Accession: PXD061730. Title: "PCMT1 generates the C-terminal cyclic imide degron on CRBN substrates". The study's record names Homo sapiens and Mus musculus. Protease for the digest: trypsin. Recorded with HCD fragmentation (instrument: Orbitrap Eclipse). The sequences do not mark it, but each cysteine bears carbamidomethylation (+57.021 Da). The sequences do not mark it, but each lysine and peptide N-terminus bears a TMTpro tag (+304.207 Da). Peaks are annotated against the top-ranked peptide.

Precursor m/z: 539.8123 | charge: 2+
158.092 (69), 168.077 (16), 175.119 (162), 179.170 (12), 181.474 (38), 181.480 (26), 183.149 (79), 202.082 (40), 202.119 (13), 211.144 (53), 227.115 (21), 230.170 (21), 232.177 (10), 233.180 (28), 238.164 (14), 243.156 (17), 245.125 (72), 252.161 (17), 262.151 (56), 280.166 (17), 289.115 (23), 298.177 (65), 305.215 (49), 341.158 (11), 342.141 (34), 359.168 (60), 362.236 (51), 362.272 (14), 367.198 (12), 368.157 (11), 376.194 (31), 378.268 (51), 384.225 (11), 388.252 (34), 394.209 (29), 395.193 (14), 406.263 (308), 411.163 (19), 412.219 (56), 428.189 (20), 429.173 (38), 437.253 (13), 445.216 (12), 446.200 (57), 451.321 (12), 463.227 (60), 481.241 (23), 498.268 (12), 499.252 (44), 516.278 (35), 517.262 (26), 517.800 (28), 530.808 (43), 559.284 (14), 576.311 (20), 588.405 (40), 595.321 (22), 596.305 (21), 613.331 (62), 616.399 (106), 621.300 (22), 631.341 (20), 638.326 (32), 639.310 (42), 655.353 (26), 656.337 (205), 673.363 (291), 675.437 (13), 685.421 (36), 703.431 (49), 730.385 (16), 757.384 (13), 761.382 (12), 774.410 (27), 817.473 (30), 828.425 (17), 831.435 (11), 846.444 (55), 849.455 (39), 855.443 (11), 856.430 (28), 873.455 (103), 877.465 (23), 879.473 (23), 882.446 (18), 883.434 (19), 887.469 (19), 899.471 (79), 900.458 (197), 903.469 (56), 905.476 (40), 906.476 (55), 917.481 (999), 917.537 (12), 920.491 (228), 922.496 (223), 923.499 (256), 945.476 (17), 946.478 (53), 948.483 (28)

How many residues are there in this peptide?
A total of 7 residues.

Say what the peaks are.
y1 +R 175.119, y2 +S 262.151, y3 +N 376.194, y4 +S 463.227, y5 +L 576.311, y6 +P 673.363, b1 +T 406.263, b3 +PL 616.399, b4 +S 703.431, b5 +N 817.473, y1-NH3 158.092, y2-NH3 245.125, y3-NH3 359.168, y4-H2O 445.216, y4-NH3 446.200, y5-NH3 559.284, y6-H2O 655.353, y6-NH3 656.337, b4-H2O 685.421, a1 378.268, a3 588.405, a4 675.437, prec-H2O 2+ 530.808, internal-PLS-H2O 280.166, internal-SNS 289.115, internal-PLS 298.177, internal-PLSN 412.219, internal-PLSNS 499.252, cleaved tag 305.215

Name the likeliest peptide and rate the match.
TPLSNSR (0.99)

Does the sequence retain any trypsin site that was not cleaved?
No, none.

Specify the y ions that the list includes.
y1, y2, y3, y4, y5 and y6.

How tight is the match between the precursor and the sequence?
The error is -0.2 ppm, given a calculated m/z of 539.8124.

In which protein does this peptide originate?
A-type voltage-gated potassium channel KCND2 (KCND2, Q9NZV8, Homo sapiens), residues 567 to 573 (other genes whose proteins hold it: 2).